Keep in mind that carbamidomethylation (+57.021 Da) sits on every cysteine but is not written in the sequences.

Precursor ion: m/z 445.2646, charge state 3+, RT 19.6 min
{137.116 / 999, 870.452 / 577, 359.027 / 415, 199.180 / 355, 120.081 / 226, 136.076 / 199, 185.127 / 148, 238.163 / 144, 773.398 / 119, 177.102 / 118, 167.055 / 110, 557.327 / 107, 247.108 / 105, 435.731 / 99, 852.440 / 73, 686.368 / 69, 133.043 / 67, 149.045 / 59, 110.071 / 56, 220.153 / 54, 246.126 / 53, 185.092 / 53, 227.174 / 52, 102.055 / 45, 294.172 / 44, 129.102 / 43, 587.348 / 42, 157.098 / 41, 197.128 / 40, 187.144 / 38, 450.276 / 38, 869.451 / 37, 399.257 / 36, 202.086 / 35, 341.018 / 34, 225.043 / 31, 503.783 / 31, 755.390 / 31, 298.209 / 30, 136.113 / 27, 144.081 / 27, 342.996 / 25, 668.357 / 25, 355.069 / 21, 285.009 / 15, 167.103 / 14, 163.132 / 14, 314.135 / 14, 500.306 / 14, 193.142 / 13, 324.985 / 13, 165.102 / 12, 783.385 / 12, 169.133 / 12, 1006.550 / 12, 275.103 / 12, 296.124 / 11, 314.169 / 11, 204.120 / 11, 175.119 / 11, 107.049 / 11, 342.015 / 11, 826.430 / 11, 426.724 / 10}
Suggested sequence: LITK(+8)PSEGTTLR(+10)
Match confidence: confident
Molecular formula: C45[13C]12H102N10[15N]6O19; Matched intensity: 36%; Bonds covered: 10 of 11; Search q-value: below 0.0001; Order not shown by the fragments: none
Peaks accounted for:
{137.116 / 999 (unknown), 870.452 / 577 (y8), 359.027 / 415 (unknown), 199.180 / 355 (a2), 120.081 / 226 (unknown), 136.076 / 199 (unknown), 185.127 / 148 (y1), 238.163 / 144 (unknown), 773.398 / 119 (y7), 177.102 / 118 (unknown), 167.055 / 110 (unknown), 557.327 / 107 (y5), 247.108 / 105 (unknown), 435.731 / 99 (y8^2), 852.440 / 73 (y8-H2O), 686.368 / 69 (y6), 133.043 / 67 (unknown), 149.045 / 59 (unknown), 110.071 / 56 (unknown), 220.153 / 54 (unknown), 246.126 / 53 (unknown), 185.092 / 53 (unknown), 227.174 / 52 (b2), 102.055 / 45 (Imm-E), 294.172 / 44 (unknown), 129.102 / 43 (unknown), 587.348 / 42 (unknown), 157.098 / 41 (unknown), 197.128 / 40 (unknown), 187.144 / 38 (unknown), 450.276 / 38 (unknown), 869.451 / 37 (unknown), 399.257 / 36 (y3), 202.086 / 35 (unknown), 341.018 / 34 (unknown), 225.043 / 31 (unknown), 503.783 / 31 (y9^2), 755.390 / 31 (y7-H2O), 298.209 / 30 (y2), 136.113 / 27 (unknown), 144.081 / 27 (unknown), 342.996 / 25 (unknown), 668.357 / 25 (y6-H2O), 355.069 / 21 (unknown), 285.009 / 15 (unknown), 167.103 / 14 (unknown), 163.132 / 14 (unknown), 314.135 / 14 (internal-PSE), 500.306 / 14 (y4), 193.142 / 13 (unknown), 324.985 / 13 (unknown), 165.102 / 12 (unknown), 783.385 / 12 (unknown), 169.133 / 12 (unknown), 1006.550 / 12 (y9), 275.103 / 12 (unknown), 296.124 / 11 (internal-PSE-H2O), 314.169 / 11 (unknown), 204.120 / 11 (unknown), 175.119 / 11 (unknown), 107.049 / 11 (unknown), 342.015 / 11 (unknown), 826.430 / 11 (unknown), 426.724 / 10 (y8-H2O^2)}

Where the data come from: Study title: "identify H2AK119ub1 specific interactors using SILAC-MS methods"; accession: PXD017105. The origin of the sample is Homo sapiens. The protease here was trypsin. The spectra come from Q Exactive, and fragmentation was by HCD.